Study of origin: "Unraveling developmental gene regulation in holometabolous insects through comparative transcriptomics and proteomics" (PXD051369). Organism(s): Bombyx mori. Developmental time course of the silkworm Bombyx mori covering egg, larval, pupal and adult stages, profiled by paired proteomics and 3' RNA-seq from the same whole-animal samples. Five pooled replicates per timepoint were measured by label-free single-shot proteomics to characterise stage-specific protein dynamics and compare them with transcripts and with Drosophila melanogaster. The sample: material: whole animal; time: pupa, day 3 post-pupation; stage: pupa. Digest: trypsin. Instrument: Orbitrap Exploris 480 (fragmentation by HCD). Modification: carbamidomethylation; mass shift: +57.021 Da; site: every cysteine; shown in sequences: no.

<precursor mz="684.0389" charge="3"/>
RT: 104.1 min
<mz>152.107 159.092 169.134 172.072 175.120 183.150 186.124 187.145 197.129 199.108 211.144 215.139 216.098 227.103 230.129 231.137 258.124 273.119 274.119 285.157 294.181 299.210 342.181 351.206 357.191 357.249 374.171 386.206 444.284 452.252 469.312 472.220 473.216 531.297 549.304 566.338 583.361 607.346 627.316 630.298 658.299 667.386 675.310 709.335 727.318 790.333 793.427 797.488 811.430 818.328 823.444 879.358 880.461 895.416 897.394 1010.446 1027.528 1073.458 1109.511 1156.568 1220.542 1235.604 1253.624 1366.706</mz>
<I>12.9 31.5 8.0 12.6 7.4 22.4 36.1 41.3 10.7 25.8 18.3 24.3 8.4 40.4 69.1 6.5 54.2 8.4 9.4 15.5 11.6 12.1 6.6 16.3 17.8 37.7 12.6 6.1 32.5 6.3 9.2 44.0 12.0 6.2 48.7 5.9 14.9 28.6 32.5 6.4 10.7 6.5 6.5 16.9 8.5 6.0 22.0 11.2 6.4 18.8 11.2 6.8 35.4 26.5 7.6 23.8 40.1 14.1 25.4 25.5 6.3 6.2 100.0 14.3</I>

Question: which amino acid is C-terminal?
Residue: lysine (K).

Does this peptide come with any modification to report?
No, none.

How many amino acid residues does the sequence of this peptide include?
It has 18 residues.

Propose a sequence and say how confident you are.
LTNGLGKIPEFSWYSPIK
Est. probability: 99%
Next best: none close

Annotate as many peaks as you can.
{"159.092": "immonium W", "187.145": "a2", "197.129": "b2-H2O", "215.139": "b2", "273.119": "internal TNG", "285.157": "internal NGL", "299.210": "internal LGK", "357.249": "y3", "374.171": "internal PEF", "386.206": "b4", "444.284": "y4", "607.346": "y5", "627.316": "y10^2", "667.386": "b7-NH3", "793.427": "y6", "797.488": "b8", "880.461": "y7", "1027.528": "y8", "1156.568": "y9", "1235.604": "y10-H2O", "1253.624": "y10", "1366.706": "y11"}

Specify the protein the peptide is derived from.
Sex-specific storage-protein 2 (SP2, P20613), residues 281 to 298 (other genes whose proteins hold it: 4).

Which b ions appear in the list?
b2, b4 and b8.